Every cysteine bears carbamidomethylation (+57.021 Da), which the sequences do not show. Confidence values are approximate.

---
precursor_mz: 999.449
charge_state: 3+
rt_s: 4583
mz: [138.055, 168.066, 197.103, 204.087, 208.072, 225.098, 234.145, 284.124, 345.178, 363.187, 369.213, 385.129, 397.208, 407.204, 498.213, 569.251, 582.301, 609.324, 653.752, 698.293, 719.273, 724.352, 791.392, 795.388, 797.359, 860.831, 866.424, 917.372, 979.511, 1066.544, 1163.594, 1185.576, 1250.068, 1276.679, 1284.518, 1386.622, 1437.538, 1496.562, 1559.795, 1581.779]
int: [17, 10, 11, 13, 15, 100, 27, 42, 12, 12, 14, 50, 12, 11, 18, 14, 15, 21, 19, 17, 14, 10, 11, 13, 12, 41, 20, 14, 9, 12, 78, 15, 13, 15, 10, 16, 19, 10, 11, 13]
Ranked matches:
1) SHCIAEVENDEMPADLPSLAADFVESK with a sodium ion in place of a proton (+21.982 Da); the site is not settled (0.90)
Precursor neutral mass: 2995.325 Da
Peak labels: 234.145 (y2) | 363.187 (y3) | 609.324 (y5) | 724.352 (y6) | 795.388 (y7) | 866.424 (y8) | 979.511 (y9) | 1066.544 (y10) | 1163.594 (y11) | 582.301 (y11++) | 1276.679 (y12) | 1559.795 (y15) | 1250.068 (y23++) | 1386.622 (y25++) | 225.098 (b2) | 385.129 (b3) | 498.213 (b4) | 569.251 (b5) | 698.293 (b6) | 797.359 (b7) | 653.752 (b11++) | 1437.538 (b12) | 719.273 (b12++) | 860.831 (b15++) | 917.372 (b16++) | 345.178 (y3-H2O) | 197.103 (a2) | 284.124 (PAD internal) | 369.213 (PSLA internal) | 397.208 (PADL internal)

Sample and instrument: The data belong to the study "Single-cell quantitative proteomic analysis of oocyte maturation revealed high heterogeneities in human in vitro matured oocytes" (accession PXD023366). Biological source: Homo sapiens. Single-cell label-free proteomics compared human oocytes at the germinal vesicle (immature) stage with metaphase II oocytes matured in vitro or in vivo, to describe protein changes during maturation and heterogeneity of in vitro matured oocytes. Several oocytes were often taken from the same donor. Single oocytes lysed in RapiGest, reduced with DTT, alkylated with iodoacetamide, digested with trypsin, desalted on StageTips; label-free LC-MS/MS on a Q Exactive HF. Sample details: material: oocyte (single cell); time: germinal vesicle stage; treatment: none (immature). Digestion enzyme: trypsin. Mass spectrometer: Q Exactive HF. Fragmentation method: HCD.